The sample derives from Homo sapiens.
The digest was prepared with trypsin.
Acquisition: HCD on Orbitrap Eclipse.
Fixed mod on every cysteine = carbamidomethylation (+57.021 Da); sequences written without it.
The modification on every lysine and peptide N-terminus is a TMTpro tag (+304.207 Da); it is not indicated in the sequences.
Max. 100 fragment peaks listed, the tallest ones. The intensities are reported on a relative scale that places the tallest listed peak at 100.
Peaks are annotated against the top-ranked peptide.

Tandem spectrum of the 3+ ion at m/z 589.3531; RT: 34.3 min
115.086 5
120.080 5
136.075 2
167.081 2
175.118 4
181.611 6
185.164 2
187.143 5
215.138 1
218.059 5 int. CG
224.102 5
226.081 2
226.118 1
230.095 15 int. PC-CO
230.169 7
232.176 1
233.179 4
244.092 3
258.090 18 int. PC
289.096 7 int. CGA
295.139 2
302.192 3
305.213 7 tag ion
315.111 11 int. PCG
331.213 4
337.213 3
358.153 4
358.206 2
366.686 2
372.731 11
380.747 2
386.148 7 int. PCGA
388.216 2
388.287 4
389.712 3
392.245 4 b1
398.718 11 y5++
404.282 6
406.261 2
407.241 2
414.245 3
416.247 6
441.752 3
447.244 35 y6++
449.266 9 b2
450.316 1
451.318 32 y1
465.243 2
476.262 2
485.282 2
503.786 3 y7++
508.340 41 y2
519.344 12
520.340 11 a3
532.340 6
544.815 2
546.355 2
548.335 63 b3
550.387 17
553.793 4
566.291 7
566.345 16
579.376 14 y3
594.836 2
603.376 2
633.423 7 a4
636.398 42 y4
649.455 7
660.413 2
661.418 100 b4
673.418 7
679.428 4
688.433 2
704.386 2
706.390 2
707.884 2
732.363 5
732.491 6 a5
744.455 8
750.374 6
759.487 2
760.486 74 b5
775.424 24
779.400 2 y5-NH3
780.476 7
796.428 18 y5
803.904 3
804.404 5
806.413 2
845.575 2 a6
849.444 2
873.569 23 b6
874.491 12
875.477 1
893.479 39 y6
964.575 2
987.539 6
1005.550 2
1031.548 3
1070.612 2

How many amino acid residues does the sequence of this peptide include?
The peptide is 12 residues long.

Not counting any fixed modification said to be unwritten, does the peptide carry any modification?
The answer is no.

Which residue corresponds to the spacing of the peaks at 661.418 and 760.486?
The gap comes to 99.068. The residue that fits is valine (V), residue mass 99.068.

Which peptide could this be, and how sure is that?
SGVIVLPCGAGK - 0.99

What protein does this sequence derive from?
General transcription and DNA repair factor IIH helicase/translocase subunit XPB (ERCC3, P19447), residues 335 to 346.

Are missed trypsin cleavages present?
No site was missed.

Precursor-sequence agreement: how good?
Compared with the calculated m/z (589.3545), the error amounts to -2.4 ppm.

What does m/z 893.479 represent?
Ion y6 is the peak at m/z 893.479: the last 6 residues (PCGAGK), charge 1+.